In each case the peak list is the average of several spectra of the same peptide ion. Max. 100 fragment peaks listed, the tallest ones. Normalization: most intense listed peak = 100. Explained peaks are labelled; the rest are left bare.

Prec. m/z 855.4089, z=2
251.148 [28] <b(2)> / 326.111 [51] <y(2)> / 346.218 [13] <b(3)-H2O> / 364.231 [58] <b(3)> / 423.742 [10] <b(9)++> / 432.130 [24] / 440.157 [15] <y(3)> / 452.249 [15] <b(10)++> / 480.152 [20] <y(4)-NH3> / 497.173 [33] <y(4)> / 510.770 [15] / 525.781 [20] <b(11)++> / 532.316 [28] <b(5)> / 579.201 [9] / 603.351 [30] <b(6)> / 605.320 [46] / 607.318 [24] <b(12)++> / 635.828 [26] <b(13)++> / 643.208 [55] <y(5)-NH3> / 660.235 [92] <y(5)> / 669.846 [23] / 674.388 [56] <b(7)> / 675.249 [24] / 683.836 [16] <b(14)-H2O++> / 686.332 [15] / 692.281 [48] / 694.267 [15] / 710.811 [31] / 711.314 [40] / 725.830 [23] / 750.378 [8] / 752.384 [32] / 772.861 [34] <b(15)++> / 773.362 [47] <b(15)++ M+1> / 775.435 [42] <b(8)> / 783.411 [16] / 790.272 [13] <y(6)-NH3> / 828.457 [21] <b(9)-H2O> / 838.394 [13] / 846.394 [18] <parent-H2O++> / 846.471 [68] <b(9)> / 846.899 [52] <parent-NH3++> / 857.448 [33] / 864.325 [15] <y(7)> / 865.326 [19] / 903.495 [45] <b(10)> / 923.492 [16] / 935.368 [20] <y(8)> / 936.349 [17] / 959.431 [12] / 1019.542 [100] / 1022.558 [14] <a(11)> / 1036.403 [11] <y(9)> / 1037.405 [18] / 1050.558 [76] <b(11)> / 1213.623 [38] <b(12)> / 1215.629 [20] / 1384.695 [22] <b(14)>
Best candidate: HLLPAAATAGFYGNC(cam)F
How sure: high
Next best: none
Mods: carbamidomethylation on C15
Molecular formula: C79H112N20O21S
Share of listed intensity explained: 65%
Bond coverage: 13 of 15
Order not shown by the fragments: H1-L2, P4-A5

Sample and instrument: Sample organism: Zea mays. Fragmented by CID.